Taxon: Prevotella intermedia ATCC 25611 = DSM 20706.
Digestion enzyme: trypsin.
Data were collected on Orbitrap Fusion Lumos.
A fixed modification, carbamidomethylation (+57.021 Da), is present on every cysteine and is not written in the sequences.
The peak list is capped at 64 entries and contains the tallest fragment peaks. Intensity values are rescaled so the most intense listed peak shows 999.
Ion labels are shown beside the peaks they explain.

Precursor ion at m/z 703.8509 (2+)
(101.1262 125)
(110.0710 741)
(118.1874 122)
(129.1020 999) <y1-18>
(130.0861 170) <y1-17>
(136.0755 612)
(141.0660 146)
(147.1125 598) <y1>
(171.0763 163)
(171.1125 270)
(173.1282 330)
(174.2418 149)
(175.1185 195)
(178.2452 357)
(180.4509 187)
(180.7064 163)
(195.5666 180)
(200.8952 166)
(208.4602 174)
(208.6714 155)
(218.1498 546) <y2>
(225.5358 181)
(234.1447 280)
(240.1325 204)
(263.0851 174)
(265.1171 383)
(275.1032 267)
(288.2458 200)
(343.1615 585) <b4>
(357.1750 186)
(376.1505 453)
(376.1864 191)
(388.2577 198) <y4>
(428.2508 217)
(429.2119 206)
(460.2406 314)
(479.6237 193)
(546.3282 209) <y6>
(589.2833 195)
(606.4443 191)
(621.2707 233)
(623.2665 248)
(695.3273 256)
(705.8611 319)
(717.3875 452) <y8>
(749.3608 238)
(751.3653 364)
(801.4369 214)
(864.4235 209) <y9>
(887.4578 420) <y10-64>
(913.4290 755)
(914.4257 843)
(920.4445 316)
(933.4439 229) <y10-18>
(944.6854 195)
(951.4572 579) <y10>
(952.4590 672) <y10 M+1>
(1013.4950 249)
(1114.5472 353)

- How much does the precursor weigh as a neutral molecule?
  1405.687 Da, from (m/z − 1.00728) × 2.

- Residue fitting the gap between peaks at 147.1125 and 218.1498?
  The peaks are 71.0373 apart, matching alanine (A) with residue mass 71.0371.

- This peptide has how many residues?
  The peptide is 15 residues long.

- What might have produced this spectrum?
  #1 ADVGLSM[Oxidation]GNGTAVAK (confident, 98%)

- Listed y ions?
  y1, y2, y4, y6, y8, y9 and y10.

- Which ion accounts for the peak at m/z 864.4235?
  m/z 864.4235 is labelled y9, which refers to the last 9 residues (MGNGTAVAK), charge 1+.

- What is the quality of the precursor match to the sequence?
  m/z calculated: 703.8508. Resulting error: +0.1 ppm.

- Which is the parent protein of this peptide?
  Haloacid dehalogenase (CUB97_09210, A0A2M8MBE9), residues 475 to 489.